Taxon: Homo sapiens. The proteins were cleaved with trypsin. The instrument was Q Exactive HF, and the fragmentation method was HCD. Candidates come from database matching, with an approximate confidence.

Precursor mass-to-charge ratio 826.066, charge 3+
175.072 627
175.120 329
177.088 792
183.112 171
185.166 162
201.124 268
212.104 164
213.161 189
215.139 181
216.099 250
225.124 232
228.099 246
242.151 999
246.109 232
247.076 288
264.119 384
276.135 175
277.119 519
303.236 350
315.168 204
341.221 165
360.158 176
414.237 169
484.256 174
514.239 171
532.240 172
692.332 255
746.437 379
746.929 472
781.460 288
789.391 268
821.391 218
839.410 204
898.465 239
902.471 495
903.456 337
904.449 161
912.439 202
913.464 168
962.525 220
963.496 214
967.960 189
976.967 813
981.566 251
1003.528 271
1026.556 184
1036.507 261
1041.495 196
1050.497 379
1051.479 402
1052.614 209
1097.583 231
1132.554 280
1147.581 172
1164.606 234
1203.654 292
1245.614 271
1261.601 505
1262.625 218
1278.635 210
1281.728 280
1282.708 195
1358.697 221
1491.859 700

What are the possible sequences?
MDLTAKELTEEKESAFEFLSSA
Confidence: 0.99

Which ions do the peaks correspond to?
y2: 177.088
y3: 264.119
b2: 247.076
b3: 360.158
b5: 532.240
b7: 789.391
b8: 902.471
b9: 1003.528
b10: 1132.554
b11: 1261.601
b16++: 912.439
b17++: 976.967
b18++: 1050.497
y3-H2O: 246.109
b5-H2O: 514.239
b17-H2O++: 967.960
b18-H2O++: 1041.495

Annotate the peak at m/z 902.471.
m/z 902.471 is identified as b8, representing the first 8 residues (MDLTAKEL), charge 1+.

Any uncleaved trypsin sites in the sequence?
2, after K6 and K12.

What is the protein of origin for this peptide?
Malate dehydrogenase, cytoplasmic (MDH1, P40925), residues 313 to 334.

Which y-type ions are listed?
y2 and y3.